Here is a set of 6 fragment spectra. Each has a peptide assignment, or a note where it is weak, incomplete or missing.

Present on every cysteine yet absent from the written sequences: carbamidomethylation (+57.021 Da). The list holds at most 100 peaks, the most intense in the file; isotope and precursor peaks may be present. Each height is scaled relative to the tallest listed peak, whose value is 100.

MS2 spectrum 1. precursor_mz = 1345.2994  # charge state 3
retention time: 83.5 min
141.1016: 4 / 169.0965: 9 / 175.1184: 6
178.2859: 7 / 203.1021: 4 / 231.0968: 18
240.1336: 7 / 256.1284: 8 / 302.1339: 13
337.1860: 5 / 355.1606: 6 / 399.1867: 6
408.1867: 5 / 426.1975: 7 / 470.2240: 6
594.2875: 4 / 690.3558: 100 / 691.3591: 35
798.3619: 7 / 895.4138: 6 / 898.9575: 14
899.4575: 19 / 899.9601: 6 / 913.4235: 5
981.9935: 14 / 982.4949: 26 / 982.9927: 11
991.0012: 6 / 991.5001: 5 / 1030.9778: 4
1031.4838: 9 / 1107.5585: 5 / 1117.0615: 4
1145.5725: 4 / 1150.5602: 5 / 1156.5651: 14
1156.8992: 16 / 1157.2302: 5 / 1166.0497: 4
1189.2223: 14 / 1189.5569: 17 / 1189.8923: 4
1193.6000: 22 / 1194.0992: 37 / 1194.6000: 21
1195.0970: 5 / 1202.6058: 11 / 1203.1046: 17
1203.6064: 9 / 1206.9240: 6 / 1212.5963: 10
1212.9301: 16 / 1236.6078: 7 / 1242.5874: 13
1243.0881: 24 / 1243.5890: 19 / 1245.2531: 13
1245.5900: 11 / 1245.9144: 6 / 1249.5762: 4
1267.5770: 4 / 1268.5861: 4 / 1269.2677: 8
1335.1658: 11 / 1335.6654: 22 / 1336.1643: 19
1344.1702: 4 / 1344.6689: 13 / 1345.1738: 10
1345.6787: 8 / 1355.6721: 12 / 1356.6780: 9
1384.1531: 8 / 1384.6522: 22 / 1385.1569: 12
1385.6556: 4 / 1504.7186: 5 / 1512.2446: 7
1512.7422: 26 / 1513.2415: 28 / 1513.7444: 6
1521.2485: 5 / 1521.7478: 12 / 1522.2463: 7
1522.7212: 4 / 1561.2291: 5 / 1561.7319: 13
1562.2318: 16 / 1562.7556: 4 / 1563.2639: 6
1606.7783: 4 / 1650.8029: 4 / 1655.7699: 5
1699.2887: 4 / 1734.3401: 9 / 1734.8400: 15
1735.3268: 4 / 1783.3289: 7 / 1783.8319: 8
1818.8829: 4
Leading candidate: TEAPAPASSTPQEPWPGPTAPS(ph)PTSRPPWAVDPAFAER [0.90]
Matched intensity: 60%; Bonds covered: 12 of 37
Identified fragments: 175.12: y1, 690.36: y6, 1355.67: y12, 898.96: y16(2+), 1030.98: y18(2+), 1242.59: y23(2+), 1384.15: y25(2+), 1561.23: y28(2+), 231.10: b2, 302.13: b3, 399.19: b4, 470.22: b5, 913.42: b10, 1267.58: b13, 981.99: y18-H3PO4(2+), 1193.60: y23-H3PO4(2+), 1335.17: y25-H3PO4(2+), 1512.24: y28-H3PO4(2+), 1562.76: y29-H3PO4(2+), 895.41: b10-H2O, 1249.58: b13-H2O, 203.10: a2, 141.10: internal AP-CO, 169.10: internal AP, 240.13: internal APA, 256.13: internal PAS, 337.19: internal APAP, 355.16: internal PQE, 691.36: y6 13C, 899.46: y16(2+) 13C, 899.96: y16(2+) 13C2, 982.49: y18-H3PO4(2+) 13C, 982.99: y18-H3PO4(2+) 13C2, 1031.48: y18(2+) 13C, 1194.10: y23-H3PO4(2+) 13C, 1194.60: y23-H3PO4(2+) 13C2, 1195.10: y23-H3PO4(2+) 13C3, 1243.09: y23(2+) 13C, 1243.59: y23(2+) 13C2, 1268.59: b13 13C, 1335.67: y25-H3PO4(2+) 13C, 1336.16: y25-H3PO4(2+) 13C2, 1356.68: y12 13C, 1384.65: y25(2+) 13C, 1385.16: y25(2+) 13C2, 1385.66: y25(2+) 13C3, 1561.73: y28(2+) 13C, 1562.23: y28(2+) 13C2, 1563.26: y29-H3PO4(2+) 13C

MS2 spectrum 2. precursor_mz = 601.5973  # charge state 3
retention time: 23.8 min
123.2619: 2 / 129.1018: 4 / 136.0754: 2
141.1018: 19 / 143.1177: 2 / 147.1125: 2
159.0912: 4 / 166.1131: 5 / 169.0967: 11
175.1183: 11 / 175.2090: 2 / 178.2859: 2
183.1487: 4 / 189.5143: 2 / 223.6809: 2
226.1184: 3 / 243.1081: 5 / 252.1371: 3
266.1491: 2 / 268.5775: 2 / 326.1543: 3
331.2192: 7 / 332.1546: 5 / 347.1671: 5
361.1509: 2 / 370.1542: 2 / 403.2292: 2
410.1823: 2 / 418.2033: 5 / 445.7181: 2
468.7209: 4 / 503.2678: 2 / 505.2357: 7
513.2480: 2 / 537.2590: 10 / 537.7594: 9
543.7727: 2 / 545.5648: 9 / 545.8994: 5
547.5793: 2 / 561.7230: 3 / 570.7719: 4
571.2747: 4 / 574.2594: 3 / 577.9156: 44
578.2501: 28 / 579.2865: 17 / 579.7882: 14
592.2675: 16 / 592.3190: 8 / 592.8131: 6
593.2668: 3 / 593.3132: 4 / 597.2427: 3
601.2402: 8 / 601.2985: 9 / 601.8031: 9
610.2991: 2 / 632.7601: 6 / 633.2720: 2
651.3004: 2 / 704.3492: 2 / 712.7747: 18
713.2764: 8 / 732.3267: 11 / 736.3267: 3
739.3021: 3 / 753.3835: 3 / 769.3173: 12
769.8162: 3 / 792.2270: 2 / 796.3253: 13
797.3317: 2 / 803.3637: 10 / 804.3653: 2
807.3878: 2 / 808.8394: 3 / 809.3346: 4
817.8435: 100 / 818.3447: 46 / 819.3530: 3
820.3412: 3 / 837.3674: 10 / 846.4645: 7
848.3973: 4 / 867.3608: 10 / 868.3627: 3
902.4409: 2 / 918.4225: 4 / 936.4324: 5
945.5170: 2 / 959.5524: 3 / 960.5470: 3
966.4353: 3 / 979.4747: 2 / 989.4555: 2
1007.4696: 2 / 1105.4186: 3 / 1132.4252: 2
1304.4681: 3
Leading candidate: APPLCAAPCSCDGDRR [0.99]
Matched intensity: 52%; Bonds covered: 10 of 15; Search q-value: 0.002
Identified fragments: 175.12: y1, 331.22: y2, 166.11: y2(2+), 503.27: y4, 252.14: y4(2+), 561.72: y9(2+), 597.24: y10(2+), 632.76: y11(2+), 712.77: y12(2+), 769.32: y13(2+), 817.84: y14(2+), 545.56: y14(3+), 577.92: y15(3+), 169.10: b2, 266.15: b3, 610.30: b6, 1105.42: y9-NH3, 808.84: y14-H2O(2+), 809.33: y14-NH3(2+), 141.10: a2, 513.25: internal PLCAA, 545.90: y14(3+) 13C, 578.25: y15(3+) 13C, 713.28: y12(2+) 13C, 769.82: y13(2+) 13C, 818.34: y14(2+) 13C

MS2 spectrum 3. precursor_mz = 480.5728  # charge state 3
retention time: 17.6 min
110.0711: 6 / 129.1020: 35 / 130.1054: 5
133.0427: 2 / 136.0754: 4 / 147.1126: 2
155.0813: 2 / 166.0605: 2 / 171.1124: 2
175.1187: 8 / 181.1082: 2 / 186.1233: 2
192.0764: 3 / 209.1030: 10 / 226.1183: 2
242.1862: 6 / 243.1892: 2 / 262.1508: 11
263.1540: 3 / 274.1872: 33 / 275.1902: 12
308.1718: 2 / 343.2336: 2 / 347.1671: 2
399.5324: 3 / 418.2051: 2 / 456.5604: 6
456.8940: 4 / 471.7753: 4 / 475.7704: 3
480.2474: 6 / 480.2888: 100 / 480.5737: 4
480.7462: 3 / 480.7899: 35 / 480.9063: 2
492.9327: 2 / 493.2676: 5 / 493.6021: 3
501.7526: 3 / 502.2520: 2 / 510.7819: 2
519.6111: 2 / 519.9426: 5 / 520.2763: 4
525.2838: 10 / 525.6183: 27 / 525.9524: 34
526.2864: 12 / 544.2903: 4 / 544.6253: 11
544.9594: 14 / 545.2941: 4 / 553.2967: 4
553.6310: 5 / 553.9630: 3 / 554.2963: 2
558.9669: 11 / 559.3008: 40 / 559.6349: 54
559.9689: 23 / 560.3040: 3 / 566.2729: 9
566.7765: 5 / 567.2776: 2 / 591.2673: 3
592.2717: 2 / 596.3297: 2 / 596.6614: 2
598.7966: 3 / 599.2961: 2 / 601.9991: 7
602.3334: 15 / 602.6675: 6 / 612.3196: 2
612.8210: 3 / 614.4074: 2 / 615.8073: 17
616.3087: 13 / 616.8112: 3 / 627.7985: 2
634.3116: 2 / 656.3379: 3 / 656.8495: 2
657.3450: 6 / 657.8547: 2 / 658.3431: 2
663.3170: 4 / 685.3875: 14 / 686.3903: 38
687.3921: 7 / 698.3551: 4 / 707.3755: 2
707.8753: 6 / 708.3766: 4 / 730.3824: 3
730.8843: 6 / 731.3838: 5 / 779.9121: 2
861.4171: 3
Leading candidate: AHVEAAEEAARER with an M+1 precursor [0.80]
Identified fragments: 175.12: y1, 602.33: y5, 501.75: y9(2+), 566.27: y10(2+), 615.81: y11(2+), 456.56: y12(3+), 209.10: b2, 308.17: b3, 181.11: a2, 110.07: imm H, 456.89: y12(3+) 13C, 502.25: y9(2+) 13C, 566.78: y10(2+) 13C, 567.28: y10(2+) 13C2, 616.31: y11(2+) 13C, 616.81: y11(2+) 13C2

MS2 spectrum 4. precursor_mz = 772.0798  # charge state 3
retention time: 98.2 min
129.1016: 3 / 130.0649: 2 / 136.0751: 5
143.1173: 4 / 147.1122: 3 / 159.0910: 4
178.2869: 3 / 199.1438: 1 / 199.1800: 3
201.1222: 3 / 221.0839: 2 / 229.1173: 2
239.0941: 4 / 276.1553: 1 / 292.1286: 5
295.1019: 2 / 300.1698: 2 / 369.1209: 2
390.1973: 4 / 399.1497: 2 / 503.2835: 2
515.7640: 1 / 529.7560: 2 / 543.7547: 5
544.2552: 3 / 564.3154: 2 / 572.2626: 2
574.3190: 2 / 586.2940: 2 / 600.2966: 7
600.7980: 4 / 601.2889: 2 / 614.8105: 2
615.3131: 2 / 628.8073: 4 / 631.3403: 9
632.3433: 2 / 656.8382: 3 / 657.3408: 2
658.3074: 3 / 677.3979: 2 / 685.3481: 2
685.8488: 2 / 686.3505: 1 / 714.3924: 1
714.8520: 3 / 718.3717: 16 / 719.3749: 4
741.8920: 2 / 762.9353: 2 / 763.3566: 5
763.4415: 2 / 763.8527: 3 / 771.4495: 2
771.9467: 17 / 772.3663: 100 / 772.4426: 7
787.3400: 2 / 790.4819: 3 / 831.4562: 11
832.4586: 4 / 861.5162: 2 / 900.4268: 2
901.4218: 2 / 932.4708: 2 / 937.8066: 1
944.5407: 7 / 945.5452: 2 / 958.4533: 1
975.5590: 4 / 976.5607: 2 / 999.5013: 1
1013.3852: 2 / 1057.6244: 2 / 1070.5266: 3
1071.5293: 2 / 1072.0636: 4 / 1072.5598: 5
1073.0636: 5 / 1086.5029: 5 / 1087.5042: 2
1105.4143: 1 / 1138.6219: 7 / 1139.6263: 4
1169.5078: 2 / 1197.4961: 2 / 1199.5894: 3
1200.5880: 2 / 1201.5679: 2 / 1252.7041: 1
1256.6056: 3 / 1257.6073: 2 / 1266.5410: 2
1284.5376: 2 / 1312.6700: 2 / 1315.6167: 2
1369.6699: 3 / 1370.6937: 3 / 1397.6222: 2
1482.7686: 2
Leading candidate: GIPESMRGELWLLLSGAINEK with an M+1 precursor [0.98]
Matched intensity: 29%; Bonds covered: 12 of 20; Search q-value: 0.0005
Identified fragments: 147.11: y1, 276.16: y2, 390.20: y3, 503.28: y4, 574.32: y5, 631.34: y6, 718.37: y7, 831.46: y8, 944.54: y9, 1057.62: y10, 1072.06: y19(2+), 1070.53: b10, 1256.61: b11, 628.81: b11(2+), 685.35: b12(2+), 1482.77: b13, 741.89: b13(2+), 129.10: y1-H2O, 143.12: a2, 159.09: imm W, 632.34: y6 13C, 685.85: b12(2+) 13C, 686.35: b12(2+) 13C2, 719.37: y7 13C, 832.46: y8 13C, 945.55: y9 13C, 1071.53: b10 13C, 1072.56: y19(2+) 13C, 1073.06: y19(2+) 13C2, 1257.61: b11 13C

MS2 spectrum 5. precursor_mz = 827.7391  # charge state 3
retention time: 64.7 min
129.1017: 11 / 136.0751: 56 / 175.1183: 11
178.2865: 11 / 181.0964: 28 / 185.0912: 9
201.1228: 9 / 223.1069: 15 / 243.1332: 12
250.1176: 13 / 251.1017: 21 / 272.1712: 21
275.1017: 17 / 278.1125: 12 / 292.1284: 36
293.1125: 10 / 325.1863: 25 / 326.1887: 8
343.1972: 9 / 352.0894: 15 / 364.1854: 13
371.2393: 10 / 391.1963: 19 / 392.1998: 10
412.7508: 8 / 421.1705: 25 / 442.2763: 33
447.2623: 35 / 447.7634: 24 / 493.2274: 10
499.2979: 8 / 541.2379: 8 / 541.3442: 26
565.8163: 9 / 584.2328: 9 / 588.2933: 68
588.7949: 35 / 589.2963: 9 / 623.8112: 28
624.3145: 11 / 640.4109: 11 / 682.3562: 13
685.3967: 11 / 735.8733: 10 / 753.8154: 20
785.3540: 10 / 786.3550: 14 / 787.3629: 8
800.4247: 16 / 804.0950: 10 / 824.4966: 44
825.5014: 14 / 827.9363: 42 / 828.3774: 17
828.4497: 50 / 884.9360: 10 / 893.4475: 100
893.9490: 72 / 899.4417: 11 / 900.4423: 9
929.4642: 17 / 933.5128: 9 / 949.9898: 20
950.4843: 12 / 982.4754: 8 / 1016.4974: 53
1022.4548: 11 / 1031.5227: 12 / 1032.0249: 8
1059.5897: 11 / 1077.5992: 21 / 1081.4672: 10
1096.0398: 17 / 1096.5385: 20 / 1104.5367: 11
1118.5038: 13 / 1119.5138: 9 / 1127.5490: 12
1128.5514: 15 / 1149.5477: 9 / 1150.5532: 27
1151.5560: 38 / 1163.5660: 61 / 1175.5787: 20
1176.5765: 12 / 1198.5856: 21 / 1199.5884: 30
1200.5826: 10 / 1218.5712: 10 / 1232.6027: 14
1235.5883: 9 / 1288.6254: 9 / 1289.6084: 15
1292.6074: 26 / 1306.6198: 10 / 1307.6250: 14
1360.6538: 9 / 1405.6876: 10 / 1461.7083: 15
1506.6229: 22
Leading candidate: LSEGEGNGPPPTVAPSS(ph)PSVVPVAR [0.85]; or LSEGEGNGPPPTVAPS(ph)SPSVVPVAR [0.05]
Localization is not certain.
Matched intensity: 27%; Bonds covered: 8 of 24
Identified fragments (first sequence): 175.12: y1, 442.28: y4, 541.34: y5, 640.41: y6, 824.50: y8, 412.75: y8(2+), 1175.58: y11, 588.29: y11(2+), 623.81: y12(2+), 201.12: b2, 1235.59: b13, 1306.62: b14, 447.26: y9-H3PO4(2+), 1077.60: y11-H3PO4, 1118.50: b12-H2O, 1218.57: b13-NH3, 1289.61: b14-NH3, 352.09: internal PSS(ph), 447.76: y9-H3PO4(2+) 13C, 588.79: y11(2+) 13C, 589.30: y11(2+) 13C2, 624.31: y12(2+) 13C, 825.50: y8 13C, 1119.51: b12-H2O 13C, 1176.58: y11 13C, 1307.63: b14 13C

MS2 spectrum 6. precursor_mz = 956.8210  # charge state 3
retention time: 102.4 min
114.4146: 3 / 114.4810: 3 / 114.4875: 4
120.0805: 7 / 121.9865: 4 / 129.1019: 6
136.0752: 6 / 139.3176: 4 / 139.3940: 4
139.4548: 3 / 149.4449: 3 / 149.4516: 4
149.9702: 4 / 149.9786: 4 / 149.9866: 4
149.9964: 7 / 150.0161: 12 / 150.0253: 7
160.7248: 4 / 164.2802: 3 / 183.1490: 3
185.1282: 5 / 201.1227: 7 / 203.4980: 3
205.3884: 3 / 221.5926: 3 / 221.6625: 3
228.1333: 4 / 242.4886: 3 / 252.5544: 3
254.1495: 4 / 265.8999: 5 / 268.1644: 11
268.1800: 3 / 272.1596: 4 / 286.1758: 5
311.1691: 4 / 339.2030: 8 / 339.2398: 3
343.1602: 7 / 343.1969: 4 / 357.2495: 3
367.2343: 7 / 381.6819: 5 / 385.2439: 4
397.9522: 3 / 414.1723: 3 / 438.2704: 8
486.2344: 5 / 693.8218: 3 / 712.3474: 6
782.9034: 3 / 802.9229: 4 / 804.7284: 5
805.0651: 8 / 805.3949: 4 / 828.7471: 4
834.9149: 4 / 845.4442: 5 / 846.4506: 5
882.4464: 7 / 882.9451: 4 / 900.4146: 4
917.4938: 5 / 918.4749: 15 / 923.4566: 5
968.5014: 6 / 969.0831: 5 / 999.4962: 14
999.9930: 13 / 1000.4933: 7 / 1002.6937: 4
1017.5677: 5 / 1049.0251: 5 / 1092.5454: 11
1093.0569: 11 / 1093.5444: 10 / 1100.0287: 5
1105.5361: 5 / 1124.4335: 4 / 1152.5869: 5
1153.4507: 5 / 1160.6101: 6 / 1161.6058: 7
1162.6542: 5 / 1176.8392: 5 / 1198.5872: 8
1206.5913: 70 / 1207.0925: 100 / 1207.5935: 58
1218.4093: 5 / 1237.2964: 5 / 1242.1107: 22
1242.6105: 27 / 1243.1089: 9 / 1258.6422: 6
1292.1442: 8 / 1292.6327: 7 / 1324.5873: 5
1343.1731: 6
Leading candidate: LATVAPMSVYACLGNDAAAIRDAFLTR with an M+1 precursor [0.90]
Matched intensity: 52%; Bonds covered: 8 of 26; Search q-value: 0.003
Identified fragments: 882.45: y16(2+), 999.50: y18(2+), 1049.03: y19(2+), 1092.55: y20(2+), 1206.59: y22(2+), 1242.11: y23(2+), 185.13: b2, 286.18: b3, 385.24: b4, 268.16: b3-H2O, 367.23: b4-H2O, 438.27: b5-H2O, 357.25: a4, 254.15: internal ATV-H2O, 272.16: internal ATV, 343.20: internal ATVA, 120.08: imm F, 136.08: imm Y, 882.95: y16(2+) 13C, 999.99: y18(2+) 13C, 1000.49: y18(2+) 13C2, 1207.09: y22(2+) 13C, 1207.59: y22(2+) 13C2, 1242.61: y23(2+) 13C, 1243.11: y23(2+) 13C2

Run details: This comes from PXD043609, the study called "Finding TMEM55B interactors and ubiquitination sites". Material from Homo sapiens was analysed. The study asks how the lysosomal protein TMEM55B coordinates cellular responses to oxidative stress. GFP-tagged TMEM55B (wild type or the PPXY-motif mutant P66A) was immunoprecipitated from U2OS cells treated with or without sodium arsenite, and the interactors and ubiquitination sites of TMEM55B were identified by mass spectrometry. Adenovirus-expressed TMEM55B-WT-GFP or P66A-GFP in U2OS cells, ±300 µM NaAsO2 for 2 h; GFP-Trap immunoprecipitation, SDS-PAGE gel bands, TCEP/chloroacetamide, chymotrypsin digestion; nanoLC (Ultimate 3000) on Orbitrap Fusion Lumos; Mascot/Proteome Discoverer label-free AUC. Sample conditions: strain: U2OS; material: cells; genotype: overexpression of TMEM55B-GFP; extract: GFP immunoprecipitation, gel bands. Mass spectrometer Orbitrap Fusion Lumos, fragmentation HCD.